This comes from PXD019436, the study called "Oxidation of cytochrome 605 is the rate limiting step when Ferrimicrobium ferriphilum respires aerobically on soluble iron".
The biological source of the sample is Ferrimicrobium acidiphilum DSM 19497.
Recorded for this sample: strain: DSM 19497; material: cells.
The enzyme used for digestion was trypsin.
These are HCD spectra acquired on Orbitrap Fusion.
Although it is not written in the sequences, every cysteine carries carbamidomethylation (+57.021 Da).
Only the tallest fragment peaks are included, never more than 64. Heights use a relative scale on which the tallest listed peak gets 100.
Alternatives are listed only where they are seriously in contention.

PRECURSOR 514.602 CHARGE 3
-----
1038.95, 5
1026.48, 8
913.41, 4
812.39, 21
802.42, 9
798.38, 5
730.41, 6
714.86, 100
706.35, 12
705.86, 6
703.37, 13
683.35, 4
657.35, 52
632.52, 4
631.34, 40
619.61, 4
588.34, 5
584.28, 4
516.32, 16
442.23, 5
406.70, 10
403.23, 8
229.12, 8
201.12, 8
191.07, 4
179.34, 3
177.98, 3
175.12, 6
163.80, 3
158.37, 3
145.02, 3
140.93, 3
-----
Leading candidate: IDSRPNEVDIVER
Probability: 99%
Other candidates: nothing close
Molecular formula: C64H108N20O24
Calculated monoisotopic mass: 1540.7845 Da
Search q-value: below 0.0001
From protein: Chaperone protein ClpB (clpB, A0A0D8FVV8)
Observed mass: 1540.784 Da
Cleavage: one end was not made by the enzyme
Residues the ladder does not order: S3-N6, V11-E12
Fragment annotation:
-----
1038.95, 5 unknown
1026.48, 8 b9
913.41, 4 unknown
812.39, 21 b7
802.42, 9 unknown
798.38, 5 unknown
730.41, 6 y6
714.86, 100 y12(2+)
706.35, 12 y12-NH3(2+)
705.86, 6 y12-H2O(2+)
703.37, 13 unknown
683.35, 4 b6
657.35, 52 y11(2+)
632.52, 4 unknown
631.34, 40 y5
619.61, 4 unknown
588.34, 5 unknown
584.28, 4 unknown
516.32, 16 y4
442.23, 5 unknown
406.70, 10 b7(2+)
403.23, 8 y3
229.12, 8 b2
201.12, 8 a2
191.07, 4 unknown
179.34, 3 unknown
177.98, 3 unknown
175.12, 6 y1
163.80, 3 unknown
158.37, 3 unknown
145.02, 3 unknown
140.93, 3 unknown
-----